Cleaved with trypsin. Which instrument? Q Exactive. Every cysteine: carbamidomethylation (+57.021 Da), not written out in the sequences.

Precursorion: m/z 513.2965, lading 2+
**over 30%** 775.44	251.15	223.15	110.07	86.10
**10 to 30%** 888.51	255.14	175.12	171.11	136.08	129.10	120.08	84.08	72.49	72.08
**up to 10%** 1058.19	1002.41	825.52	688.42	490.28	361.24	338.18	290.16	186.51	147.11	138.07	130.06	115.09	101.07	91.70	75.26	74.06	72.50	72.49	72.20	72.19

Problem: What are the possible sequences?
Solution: HLSVVFAPR
Reliability: high

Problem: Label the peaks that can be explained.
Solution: 175.12 y1 +R | 490.28 y4 +FAP | 688.42 y6 +VV | 775.44 y7 +S | 251.15 b2 +HL | 338.18 b3 +S | 255.14 y2-NH3 | 223.15 a2 | 72.08 immonium V | 86.10 immonium L/I | 110.07 immonium H | 120.08 immonium F

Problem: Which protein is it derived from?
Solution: Putative Cytochrome P450 (NITMOv2_0520, A0A0K2G7L5), residues 485 to 493.

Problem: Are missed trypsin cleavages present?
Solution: Missed cleavages: none.